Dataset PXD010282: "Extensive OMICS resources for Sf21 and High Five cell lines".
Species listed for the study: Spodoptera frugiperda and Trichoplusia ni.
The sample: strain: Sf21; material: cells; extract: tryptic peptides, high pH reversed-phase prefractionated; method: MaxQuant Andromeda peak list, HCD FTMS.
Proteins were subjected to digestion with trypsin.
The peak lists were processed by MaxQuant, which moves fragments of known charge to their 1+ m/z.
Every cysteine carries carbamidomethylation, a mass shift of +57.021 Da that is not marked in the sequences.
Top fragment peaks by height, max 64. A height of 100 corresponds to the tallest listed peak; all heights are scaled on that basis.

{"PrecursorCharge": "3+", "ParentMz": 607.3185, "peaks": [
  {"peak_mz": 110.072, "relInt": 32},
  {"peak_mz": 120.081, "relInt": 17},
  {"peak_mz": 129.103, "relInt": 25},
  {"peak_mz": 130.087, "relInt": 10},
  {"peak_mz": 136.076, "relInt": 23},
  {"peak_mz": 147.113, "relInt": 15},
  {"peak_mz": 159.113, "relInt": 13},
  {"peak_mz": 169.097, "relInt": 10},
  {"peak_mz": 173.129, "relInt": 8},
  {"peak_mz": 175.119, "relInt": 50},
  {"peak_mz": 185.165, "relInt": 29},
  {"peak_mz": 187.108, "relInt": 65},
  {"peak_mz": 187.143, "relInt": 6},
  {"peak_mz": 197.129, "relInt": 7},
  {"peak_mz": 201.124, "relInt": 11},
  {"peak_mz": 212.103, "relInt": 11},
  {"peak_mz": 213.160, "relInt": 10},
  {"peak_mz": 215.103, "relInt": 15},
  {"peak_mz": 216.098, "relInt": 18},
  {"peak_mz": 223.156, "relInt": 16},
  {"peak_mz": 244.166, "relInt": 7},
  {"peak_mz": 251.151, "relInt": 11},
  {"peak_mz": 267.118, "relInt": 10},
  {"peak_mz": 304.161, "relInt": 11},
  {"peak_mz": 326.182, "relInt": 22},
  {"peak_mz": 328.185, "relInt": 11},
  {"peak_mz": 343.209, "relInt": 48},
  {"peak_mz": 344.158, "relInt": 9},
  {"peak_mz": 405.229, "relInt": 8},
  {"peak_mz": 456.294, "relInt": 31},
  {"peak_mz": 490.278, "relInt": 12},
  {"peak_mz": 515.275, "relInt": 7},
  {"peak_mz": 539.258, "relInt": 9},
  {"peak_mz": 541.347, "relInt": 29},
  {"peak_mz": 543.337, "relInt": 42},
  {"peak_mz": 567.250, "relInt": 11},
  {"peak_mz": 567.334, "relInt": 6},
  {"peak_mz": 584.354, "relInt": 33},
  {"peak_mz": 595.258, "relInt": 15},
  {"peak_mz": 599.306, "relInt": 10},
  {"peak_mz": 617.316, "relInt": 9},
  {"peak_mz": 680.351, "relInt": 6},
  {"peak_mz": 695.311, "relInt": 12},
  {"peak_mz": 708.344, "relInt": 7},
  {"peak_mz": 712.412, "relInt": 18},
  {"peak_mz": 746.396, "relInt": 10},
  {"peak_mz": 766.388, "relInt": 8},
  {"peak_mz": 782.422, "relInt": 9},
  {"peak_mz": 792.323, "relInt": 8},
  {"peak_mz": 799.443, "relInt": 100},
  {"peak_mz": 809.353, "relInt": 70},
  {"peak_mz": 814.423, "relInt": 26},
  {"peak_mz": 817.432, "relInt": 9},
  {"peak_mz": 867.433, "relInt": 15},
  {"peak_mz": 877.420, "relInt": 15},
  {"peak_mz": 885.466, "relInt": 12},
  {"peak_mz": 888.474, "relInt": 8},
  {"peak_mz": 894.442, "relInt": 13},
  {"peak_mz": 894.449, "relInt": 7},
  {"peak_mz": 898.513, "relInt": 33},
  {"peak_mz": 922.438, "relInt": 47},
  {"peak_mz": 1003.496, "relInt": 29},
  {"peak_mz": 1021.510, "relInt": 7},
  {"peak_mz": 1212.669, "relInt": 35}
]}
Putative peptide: DVTNHQNIVSQQLPAR - 0.99
Calculated monoisotopic mass: 1818.9337 Da
Error: +0.0 ppm
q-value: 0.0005
Neutral mass: 1818.934 Da
Residues whose order the peaks leave open: D1-V2, T3-H5, P14-A15
Peak annotations: 110.072 immonium H; 169.097 internal PA; 173.129 internal VT-CO; 175.119 y1; 185.165 internal IV-CO; 187.108 a2; 201.124 internal VT; 213.160 internal IV; 215.103 b2; 216.098 internal TN; 326.182 y3-NH3; 343.209 y3; 344.158 internal SQQ; 456.294 y4; 539.258 a5; 567.250 b5; 584.354 y5; 695.311 b6; 712.412 y6; 782.422 y7-NH3; 792.323 b7-NH3; 799.443 y7; 809.353 b7; 894.442 a8; 898.513 y8; 922.438 b8; 1003.496 b9-H2O; 1021.510 b9